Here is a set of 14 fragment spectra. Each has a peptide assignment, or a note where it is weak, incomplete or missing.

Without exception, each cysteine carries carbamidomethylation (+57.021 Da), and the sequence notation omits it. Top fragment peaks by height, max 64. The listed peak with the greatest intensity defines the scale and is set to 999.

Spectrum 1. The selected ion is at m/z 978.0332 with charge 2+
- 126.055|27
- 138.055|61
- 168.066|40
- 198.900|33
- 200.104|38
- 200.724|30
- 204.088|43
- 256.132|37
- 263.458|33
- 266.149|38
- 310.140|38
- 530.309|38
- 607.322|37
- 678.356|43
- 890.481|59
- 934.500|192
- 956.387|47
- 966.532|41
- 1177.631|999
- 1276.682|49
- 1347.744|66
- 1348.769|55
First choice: not identified

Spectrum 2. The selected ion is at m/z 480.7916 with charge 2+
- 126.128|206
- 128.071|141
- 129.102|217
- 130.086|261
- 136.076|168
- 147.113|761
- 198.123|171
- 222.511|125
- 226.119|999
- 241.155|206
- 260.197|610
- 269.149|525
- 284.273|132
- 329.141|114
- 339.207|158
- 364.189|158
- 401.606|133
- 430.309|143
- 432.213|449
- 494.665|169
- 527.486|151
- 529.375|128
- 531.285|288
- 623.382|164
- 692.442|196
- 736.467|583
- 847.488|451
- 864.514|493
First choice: none found

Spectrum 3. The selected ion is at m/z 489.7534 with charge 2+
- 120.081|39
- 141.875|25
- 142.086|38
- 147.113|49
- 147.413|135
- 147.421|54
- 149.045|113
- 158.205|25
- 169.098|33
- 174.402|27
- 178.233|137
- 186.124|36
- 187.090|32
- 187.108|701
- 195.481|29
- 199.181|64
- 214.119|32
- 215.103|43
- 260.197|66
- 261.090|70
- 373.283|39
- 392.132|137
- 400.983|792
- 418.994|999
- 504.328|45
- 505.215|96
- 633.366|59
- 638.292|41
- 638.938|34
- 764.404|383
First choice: DVMEMLLK
Match probability: 0.95
Peak annotations: 147.11 y1; 187.11 a2; 215.10 b2; 260.20 y2; 373.28 y3; 392.13 internal MEM; 505.22 internal MEML; 633.37 y5; 764.40 y6

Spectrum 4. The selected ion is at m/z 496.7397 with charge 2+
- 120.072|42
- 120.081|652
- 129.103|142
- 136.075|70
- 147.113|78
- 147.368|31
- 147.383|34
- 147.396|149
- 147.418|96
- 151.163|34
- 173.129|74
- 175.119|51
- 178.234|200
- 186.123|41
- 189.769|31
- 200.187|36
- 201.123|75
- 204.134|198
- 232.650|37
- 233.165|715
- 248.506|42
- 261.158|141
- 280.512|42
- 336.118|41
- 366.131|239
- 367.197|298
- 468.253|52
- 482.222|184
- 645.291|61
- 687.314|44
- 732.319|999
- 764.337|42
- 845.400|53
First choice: no confident match

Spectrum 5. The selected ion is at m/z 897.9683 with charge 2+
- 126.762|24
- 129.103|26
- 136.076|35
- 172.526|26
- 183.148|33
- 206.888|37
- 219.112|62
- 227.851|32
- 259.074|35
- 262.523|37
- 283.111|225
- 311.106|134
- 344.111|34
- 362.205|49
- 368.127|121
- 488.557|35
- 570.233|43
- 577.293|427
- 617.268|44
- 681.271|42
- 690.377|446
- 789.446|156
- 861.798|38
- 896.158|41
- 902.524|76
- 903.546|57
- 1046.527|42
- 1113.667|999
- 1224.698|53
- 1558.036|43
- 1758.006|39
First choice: no confident match

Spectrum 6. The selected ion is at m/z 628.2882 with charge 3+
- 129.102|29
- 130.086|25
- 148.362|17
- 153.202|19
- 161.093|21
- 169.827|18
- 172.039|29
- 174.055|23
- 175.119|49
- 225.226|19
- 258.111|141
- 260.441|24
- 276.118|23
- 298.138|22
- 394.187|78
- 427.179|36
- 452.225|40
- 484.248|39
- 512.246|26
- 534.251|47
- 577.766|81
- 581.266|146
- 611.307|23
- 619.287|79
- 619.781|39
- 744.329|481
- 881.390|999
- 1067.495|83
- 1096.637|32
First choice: unidentified

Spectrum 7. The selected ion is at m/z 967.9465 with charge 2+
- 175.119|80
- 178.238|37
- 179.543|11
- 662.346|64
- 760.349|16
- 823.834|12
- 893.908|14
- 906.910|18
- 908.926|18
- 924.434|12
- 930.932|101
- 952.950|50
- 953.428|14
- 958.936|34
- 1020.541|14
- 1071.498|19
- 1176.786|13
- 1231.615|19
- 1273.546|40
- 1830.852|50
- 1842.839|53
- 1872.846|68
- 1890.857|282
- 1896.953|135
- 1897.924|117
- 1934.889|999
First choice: unknown

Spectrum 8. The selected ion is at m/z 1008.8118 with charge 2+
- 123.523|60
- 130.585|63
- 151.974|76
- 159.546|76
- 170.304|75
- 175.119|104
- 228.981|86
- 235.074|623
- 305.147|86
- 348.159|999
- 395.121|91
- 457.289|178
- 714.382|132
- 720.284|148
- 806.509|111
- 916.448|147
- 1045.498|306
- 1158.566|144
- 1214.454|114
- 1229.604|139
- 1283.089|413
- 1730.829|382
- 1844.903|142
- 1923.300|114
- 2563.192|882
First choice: no peptide assigned

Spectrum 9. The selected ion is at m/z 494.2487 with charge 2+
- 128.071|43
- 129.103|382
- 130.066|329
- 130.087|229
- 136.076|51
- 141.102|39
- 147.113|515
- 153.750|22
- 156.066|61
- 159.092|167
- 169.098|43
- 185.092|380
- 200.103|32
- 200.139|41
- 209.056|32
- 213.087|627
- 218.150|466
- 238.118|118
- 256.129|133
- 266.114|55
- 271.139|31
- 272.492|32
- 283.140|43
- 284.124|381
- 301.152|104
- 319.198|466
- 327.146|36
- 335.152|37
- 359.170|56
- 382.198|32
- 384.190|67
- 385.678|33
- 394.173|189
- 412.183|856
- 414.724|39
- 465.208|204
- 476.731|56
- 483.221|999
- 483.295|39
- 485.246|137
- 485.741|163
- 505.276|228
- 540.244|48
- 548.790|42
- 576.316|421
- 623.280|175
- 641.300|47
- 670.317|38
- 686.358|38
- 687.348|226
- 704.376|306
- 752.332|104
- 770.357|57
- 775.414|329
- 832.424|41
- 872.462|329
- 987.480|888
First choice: none found

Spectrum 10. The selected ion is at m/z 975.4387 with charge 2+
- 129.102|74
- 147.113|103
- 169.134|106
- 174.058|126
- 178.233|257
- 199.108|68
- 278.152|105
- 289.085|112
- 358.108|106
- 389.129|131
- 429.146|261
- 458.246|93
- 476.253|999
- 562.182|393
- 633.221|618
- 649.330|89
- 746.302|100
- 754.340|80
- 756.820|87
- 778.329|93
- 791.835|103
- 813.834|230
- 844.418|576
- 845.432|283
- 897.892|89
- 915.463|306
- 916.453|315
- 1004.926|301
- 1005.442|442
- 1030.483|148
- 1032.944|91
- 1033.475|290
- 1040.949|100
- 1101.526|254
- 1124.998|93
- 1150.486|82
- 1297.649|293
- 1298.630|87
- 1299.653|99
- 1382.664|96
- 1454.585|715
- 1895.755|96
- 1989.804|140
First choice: unknown

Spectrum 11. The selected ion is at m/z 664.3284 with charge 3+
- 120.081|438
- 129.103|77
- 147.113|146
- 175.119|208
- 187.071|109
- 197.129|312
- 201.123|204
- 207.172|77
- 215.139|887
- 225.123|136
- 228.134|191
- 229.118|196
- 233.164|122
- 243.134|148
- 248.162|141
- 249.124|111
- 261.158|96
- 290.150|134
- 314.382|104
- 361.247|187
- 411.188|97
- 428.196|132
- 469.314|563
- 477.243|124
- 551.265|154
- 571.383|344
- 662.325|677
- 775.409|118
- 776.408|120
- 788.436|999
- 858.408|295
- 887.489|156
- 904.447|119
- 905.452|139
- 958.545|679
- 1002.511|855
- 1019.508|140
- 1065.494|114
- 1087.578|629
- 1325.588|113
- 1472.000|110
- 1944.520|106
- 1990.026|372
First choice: unidentified

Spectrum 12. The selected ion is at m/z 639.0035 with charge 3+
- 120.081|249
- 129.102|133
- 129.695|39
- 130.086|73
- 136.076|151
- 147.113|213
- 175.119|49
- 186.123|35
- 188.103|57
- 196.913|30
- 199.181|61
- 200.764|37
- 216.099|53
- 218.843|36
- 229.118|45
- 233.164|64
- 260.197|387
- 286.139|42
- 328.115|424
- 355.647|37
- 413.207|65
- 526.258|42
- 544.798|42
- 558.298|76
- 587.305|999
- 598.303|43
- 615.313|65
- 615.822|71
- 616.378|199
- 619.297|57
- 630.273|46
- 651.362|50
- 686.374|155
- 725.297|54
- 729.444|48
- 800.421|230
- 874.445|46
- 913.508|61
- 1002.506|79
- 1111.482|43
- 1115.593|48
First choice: no confident match

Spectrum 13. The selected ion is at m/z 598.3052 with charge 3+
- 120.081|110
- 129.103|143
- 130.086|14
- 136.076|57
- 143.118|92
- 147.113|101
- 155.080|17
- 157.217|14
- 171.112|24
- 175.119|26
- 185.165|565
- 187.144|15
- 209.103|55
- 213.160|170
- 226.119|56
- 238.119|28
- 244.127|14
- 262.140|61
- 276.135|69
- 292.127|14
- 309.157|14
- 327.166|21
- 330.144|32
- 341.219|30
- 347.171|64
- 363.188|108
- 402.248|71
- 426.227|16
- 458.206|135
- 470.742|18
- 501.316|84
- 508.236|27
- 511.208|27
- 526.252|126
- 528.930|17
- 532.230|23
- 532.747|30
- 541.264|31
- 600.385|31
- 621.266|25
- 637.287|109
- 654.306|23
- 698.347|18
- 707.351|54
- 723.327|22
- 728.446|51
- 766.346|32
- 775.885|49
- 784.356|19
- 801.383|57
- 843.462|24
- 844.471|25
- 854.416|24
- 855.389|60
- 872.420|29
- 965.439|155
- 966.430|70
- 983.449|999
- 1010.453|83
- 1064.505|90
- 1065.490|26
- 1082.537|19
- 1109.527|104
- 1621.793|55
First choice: unknown

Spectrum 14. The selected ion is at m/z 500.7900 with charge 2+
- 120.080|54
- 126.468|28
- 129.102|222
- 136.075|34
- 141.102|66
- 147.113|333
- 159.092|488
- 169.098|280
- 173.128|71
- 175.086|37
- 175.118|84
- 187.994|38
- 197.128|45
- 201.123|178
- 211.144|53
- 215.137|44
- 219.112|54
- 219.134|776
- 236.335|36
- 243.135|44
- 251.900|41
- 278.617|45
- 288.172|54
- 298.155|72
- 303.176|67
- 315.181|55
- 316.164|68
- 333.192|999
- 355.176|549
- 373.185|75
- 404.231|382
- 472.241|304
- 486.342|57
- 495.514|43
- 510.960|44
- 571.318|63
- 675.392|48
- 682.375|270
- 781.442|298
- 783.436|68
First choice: no reliable match

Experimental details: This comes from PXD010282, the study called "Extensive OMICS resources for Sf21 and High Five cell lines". Species in the dataset: Spodoptera frugiperda and Trichoplusia ni. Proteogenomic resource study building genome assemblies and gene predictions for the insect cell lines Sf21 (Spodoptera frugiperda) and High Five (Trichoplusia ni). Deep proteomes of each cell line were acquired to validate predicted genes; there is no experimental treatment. Enzymatic digestion was performed using trypsin. Where isotope peaks gave a fragment's charge, it was converted to its singly charged m/z.